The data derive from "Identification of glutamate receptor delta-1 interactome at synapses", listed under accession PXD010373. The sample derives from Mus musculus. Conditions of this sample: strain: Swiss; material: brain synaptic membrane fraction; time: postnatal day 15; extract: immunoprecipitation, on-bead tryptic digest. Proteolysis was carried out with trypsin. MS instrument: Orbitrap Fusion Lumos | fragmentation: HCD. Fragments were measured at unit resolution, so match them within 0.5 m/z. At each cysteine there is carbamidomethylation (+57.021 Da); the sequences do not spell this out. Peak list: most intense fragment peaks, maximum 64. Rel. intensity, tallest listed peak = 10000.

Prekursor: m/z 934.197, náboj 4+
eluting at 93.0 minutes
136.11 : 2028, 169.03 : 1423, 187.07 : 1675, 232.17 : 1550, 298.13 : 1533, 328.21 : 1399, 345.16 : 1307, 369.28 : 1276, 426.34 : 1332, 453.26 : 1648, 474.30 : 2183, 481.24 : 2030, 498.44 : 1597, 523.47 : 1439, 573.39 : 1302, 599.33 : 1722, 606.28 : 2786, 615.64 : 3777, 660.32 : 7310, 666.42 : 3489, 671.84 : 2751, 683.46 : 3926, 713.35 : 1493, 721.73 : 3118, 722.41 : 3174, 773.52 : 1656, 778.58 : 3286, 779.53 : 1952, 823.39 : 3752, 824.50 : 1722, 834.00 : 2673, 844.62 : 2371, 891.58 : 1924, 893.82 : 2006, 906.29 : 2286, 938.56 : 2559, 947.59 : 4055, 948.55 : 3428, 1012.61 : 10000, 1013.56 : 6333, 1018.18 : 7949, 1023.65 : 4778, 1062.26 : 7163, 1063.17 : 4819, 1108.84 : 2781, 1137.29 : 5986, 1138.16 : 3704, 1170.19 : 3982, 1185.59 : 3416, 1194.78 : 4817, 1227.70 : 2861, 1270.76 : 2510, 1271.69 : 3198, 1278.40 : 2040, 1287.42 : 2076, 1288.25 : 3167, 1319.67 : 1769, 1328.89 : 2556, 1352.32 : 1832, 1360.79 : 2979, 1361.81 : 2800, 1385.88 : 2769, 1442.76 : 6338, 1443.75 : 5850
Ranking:
  QTLINIPALNDSDSEVEDISEIESNRSFSPEER [highly likely]
  GGVNGLTGDLEFGENGGNPNVHFEILGTNYGEELGR with an M+1 precursor [less likely]
Mods: none; Theoretical neutral mass: 3732.7602 Da; Share of listed intensity explained: 28%; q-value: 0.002; Protein: Tight junction protein 2 (Tjp2, Q9Z0U1)
Assignments, assuming the first: 426.34 y7++ or b8++, 599.33 y5-H2O, 666.42 b6-NH3, 683.46 b6, 834.00 y14++, 947.59 b9-NH3 or y16++, 1012.61 y17++, 1018.18 y27+++, 1062.26 y18++, 1170.19 y20++, 1227.70 y21++, 1319.67 y11-H2O or y23-H2O++, 1328.89 y23++, 1385.88 y24++